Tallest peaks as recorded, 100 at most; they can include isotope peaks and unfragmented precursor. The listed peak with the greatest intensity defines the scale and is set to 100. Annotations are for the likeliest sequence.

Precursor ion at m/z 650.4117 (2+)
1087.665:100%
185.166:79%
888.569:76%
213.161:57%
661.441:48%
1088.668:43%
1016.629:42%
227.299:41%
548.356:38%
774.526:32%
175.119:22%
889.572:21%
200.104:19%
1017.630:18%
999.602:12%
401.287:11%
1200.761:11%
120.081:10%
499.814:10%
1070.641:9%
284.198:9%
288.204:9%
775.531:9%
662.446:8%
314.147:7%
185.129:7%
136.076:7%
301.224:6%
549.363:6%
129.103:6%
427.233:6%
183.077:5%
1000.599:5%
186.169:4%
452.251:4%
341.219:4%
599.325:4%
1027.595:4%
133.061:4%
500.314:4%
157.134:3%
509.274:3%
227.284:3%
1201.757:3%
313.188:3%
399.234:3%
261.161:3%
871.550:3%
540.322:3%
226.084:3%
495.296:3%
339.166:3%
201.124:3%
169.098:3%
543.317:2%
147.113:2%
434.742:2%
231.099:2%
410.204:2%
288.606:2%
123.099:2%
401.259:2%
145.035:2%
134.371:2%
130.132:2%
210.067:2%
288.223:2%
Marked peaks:
y1	175.119
y2	288.204
y3	401.287
y4	548.356
y5	661.441
y6	774.526
y7	888.569
y8	1016.629
y9	1087.665
b2	213.161
b3	284.198
y7-NH3	871.550
y8-NH3	999.602
y9-NH3	1070.641
b5-NH3	509.274
a2	185.166
internal-LA-CO	157.134
internal-LA	185.129
internal-AQ	200.104
internal-LF	261.161
internal-LAQ	313.188
internal-AQN	314.147
internal-NLL	341.219
internal-LAQN	427.233
imm(F)	120.081
a2 iso1	186.169
y4 iso1	549.363
y5 iso1	662.446
y6 iso1	775.531
y7 iso1	889.572
y8-NH3 iso1	1000.599
y8 iso1	1017.630
y9 iso1	1088.668
Putative peptide: VLAQNLLFLLR
Chance of being right: 0.99
Modifications: none
Chemical formula: C62H106N16O14
Precursor error: +1.1 ppm
Explained intensity: 82%
Backbone bonds with an ion: 9 of 10

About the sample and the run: Derived from Arabidopsis thaliana. Experimental condition: strain: Col-0; material: seedlings, 7-day-old; extract: streptavidin pull-down of biotinylated proteins, on-bead trypsin digest. Proteins were digested with trypsin. Instrument = Orbitrap Exploris 480; fragmentation = HCD.